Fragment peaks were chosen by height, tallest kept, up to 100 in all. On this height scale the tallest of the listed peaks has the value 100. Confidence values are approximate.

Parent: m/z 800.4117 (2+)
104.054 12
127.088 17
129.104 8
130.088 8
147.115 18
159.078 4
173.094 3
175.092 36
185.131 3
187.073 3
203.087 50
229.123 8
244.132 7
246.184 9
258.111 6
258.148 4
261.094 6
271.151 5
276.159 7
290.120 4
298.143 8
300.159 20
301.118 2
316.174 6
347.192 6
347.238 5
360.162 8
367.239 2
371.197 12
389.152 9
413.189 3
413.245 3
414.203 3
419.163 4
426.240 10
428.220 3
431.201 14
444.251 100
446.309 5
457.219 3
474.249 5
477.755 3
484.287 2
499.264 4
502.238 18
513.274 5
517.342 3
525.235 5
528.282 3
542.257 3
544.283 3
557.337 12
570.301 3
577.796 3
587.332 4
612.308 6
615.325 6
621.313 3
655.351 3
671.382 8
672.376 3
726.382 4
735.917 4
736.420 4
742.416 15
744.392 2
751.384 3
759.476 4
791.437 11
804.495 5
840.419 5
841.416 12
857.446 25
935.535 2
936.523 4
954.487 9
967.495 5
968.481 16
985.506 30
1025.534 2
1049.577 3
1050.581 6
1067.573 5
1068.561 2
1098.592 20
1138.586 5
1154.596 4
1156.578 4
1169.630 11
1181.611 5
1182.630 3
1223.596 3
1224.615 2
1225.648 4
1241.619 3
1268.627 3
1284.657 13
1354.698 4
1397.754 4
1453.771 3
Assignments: 147.115 [y1] | 276.159 [y2] | 444.251 [y4] | 557.337 [y5] | 671.382 [y6] | 742.416 [y7] | 857.446 [y8] | 985.506 [y9] | 1098.592 [y10] | 1169.630 [y11] | 1284.657 [y12] | 1397.754 [y13] | 203.087 [b2] | 316.174 [b3] | 431.201 [b4] | 502.238 [b5] | 615.325 [b6] | 1156.578 [b11] | 129.104 [y1-H2O] | 130.088 [y1-NH3] | 258.148 [y2-H2O] | 426.240 [y4-H2O] | 840.419 [y8-NH3] | 967.495 [y9-H2O] | 968.481 [y9-NH3] | 413.189 [b4-H2O] | 175.092 [a2] | 587.332 [a6] | 185.131 [int AL] | 187.073 [int DA] | 229.123 [int LD] | 298.143 [int PAE] | 300.159 [int LDA] | 301.118 [int DAN] | 360.162 [int MLD] | 413.245 [int LDAL] | 414.203 [int DANL] | 428.220 [int DALQ] | 104.054 [imm. M]
Rank 1: AMLDALQDANLPAEK
Match confidence: 0.90
PTMs: none
Formula: C68H114N18O24S
Error: +7.1 ppm
Bonds covered: 12 of 14
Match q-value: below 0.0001
Measured neutral mass: 1598.809 Da
Looks chimeric with: SAMEMNMSTVAVTVK, 2+, precursor 799.89. Ions: 159.078 [b2] | 246.184 [y2] | 290.120 [b3] | 419.163 [b4] | 517.342 [y5] | 804.495 [y8] | 935.535 [y9] | 1049.577 [y10]

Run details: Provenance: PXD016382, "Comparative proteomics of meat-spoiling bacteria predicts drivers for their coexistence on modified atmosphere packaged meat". Recorded for this sample: material: bacterial cells; medium: meat simulation medium; time: exponential growth phase. The enzyme used for digestion was trypsin. Peptides were fragmented with HCD and the spectra were recorded on Q Exactive HF-X.